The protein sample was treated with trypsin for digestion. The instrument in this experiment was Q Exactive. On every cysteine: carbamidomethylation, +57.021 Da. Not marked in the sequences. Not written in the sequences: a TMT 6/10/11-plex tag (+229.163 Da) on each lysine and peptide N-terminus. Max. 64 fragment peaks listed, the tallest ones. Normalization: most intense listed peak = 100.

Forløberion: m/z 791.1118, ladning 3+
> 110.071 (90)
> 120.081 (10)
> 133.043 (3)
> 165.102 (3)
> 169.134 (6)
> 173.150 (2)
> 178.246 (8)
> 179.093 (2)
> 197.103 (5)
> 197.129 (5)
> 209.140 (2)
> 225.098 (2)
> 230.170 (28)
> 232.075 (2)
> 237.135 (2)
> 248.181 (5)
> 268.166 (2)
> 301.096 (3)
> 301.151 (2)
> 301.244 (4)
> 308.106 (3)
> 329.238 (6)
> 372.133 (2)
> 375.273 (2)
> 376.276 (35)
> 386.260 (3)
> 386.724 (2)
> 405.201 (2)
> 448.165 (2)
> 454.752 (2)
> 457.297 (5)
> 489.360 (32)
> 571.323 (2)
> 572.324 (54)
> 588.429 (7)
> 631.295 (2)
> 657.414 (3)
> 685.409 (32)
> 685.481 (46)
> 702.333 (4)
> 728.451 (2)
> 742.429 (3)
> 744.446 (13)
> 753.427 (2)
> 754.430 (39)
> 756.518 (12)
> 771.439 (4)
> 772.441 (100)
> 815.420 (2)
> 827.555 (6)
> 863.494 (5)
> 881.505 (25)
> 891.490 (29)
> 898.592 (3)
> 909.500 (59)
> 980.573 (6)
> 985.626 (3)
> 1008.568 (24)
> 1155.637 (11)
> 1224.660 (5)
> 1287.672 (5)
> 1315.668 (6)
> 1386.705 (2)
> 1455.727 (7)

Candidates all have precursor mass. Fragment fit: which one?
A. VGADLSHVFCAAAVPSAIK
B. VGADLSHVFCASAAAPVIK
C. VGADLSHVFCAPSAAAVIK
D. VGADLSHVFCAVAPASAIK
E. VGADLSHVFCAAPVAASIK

B, peptide VGADLSHVFCASAAAPVIK.

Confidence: 99%
Ion assignments:
m/z 110.071: imm(H)
m/z 120.081: imm(F)
m/z 133.043: imm(C(cam))
m/z 169.134: PV-28 internal
m/z 197.103: SH-28 internal
m/z 197.129: PV internal
m/z 209.140: HV-28 internal
m/z 225.098: SH internal
m/z 230.170: intact tag
m/z 232.075: CA internal
m/z 237.135: HV internal
m/z 268.166: APV internal
m/z 301.151: ASAA internal
m/z 301.244: a1
m/z 308.106: FC internal
m/z 329.238: b1
m/z 376.276: y1
m/z 386.260: b2
m/z 457.297: b3
m/z 489.360: y2
m/z 572.324: b4
m/z 588.429: y3
m/z 657.414: a5
m/z 685.409: b5
m/z 685.481: y4
m/z 744.446: a6
m/z 754.430: b6-18
m/z 756.518: y5
m/z 772.441: b6
m/z 827.555: y6
m/z 881.505: a7
m/z 891.490: b7-18
m/z 898.592: y7
m/z 909.500: b7
m/z 980.573: a8
m/z 985.626: y8
m/z 1008.568: b8
m/z 1155.637: b9
m/z 1287.672: a10
m/z 1315.668: b10
m/z 1386.705: b11
m/z 1455.727: b12-18